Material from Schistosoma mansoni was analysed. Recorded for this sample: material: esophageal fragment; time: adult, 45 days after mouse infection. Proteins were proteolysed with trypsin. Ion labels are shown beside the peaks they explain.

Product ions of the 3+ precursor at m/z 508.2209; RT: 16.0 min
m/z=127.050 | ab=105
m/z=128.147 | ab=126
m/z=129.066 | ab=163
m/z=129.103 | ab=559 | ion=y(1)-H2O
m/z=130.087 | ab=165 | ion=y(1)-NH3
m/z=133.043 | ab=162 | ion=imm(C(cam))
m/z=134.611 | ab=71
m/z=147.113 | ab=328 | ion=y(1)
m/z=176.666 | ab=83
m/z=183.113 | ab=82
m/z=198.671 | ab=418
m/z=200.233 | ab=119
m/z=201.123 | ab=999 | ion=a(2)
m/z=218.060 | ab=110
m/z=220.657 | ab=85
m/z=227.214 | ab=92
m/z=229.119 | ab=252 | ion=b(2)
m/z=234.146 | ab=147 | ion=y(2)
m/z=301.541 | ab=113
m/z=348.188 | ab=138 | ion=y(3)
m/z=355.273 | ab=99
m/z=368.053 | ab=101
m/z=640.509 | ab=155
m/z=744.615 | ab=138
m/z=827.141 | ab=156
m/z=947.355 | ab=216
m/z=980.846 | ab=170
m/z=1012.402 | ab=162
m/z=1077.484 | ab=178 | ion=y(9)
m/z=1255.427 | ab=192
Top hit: VEC(cam)GEDDRVDNSK
Match confidence: highly likely
Modifications: carbamidomethylation on C3; Theoretical neutral mass: 1521.6366 Da; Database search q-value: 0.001; From protein: Elongation factor Ts, mitochondrial (G4V8Y1); Organism: Schistosoma mansoni